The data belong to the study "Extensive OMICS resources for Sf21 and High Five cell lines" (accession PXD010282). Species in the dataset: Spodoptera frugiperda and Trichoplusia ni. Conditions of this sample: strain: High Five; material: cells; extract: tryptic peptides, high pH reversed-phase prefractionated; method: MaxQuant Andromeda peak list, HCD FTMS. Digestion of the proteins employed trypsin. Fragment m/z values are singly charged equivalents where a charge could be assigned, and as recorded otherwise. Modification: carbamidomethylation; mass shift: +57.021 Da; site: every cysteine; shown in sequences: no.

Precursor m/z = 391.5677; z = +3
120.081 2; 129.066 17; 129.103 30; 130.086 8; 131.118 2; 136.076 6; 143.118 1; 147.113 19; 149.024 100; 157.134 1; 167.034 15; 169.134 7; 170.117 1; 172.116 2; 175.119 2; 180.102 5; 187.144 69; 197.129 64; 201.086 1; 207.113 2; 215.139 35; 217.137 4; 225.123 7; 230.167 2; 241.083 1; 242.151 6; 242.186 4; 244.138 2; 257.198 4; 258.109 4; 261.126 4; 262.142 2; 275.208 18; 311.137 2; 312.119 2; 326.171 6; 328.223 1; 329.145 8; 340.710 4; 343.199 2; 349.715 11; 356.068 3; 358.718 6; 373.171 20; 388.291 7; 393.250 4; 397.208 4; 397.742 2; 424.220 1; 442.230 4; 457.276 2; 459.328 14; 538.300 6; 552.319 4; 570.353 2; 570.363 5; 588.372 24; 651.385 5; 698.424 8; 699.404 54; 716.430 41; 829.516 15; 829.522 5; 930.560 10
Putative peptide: EITLQEAIKK
Estimated confidence: high
PTMs: none
Molecular formula: C52H93N13O17
Error: +0.0 ppm
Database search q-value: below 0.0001
Species: Trichoplusia ni
Neutral mass: 1171.681 Da
Residues whose order the peaks leave open: E1-I2
Annotation: 129.103 y1-H2O, 130.086 y1-NH3, 147.113 y1, 215.139 a2, 225.123 b2-H2O, 230.167 y4²⁺, 257.198 y2-H2O, 275.208 y2, 311.137 int. QEA-H2O, 326.171 b3-H2O, 328.223 int. ITL, 329.145 int. QEA, 343.199 int. TLQ, 349.715 y6-H2O²⁺, 358.718 y6²⁺, 388.291 y3, 442.230 int. LQEA, 457.276 y8-NH3²⁺, 459.328 y4, 570.363 y5-H2O, 588.372 y5, 698.424 y6-H2O, 699.404 y6-NH3, 716.430 y6, 829.516 y7, 930.560 y8